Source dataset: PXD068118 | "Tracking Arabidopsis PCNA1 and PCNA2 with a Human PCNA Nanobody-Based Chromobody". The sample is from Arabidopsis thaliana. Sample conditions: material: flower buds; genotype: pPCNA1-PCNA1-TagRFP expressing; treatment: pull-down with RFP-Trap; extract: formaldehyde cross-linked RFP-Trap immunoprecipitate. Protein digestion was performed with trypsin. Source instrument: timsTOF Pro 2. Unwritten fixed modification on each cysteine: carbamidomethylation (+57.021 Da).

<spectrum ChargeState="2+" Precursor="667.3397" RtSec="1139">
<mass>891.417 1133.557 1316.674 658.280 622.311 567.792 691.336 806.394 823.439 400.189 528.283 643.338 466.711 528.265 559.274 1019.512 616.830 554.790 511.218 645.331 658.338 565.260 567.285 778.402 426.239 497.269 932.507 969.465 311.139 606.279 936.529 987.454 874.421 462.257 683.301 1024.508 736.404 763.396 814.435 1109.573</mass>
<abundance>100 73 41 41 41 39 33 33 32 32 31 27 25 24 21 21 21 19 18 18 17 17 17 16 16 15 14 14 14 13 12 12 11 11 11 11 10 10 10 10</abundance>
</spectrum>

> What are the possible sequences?
TVNKEAYFYAK (98%)

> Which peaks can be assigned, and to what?
311.139	internal-YF
426.239	b4-NH3+
511.218	internal-EAYF
528.283	y4+
567.285	y9++
616.830	y10++
643.338	b6+
658.338	p-H2O++
691.336	y5+
778.402	a7+
806.394	b7+
891.417	y7+
1019.512	y8+
1133.557	y9+